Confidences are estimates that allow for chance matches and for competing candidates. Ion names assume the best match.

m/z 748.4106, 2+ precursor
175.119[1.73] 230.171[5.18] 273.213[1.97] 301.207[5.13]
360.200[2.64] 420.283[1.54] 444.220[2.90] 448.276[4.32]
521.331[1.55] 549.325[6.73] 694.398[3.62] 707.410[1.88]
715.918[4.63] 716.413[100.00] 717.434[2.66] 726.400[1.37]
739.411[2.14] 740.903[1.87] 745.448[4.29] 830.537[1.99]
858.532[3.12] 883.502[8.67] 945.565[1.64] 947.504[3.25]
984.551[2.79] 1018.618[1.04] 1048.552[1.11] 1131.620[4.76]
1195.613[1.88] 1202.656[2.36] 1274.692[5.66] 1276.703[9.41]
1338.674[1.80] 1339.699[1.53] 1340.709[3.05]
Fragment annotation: 175.119 is y1; 947.504 is y9; 1048.552 is y10; 1195.613 is y11; 301.207 is b1; 448.276 is b2; 549.325 is b3; 745.448 is b5; 858.532 is b6; 945.565 is b7; 883.502 is y9-CH4SO; 984.551 is y10-CH4SO; 1131.620 is y11-CH4SO; 273.213 is a1; 420.283 is a2; 521.331 is a3; 830.537 is a6; 716.413 is p-CH4SO++; 739.411 is p-H2O++; 230.171 is cleaved tag
Possible identities:
1. (+229.16)-AFTPVISTM(+15.99)AGR (secure, 99%)
Elemental formula: C63[13C]4H111N16[15N]O19S
Intensity explained: 78%
Backbone bonds with an ion: 7 of 11
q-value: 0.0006
Protein match: Pherophorin domain-containing protein (CHLRE_14g620702v5, A0A2K3CY13)
Protein positions: 360-371
Organism: Chlamydomonas reinhardtii
Observed mass: 1494.807 Da
Specificity: one end was not made by the enzyme

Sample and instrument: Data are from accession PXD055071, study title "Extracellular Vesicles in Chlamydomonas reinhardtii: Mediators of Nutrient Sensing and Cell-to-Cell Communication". Species: Chlamydomonas reinhardtii. The sample: material: extracellular vesicles from culture medium. The peptides result from digestion with trypsin. Tandem mass spectra were obtained on Orbitrap Fusion by means of HCD fragmentation.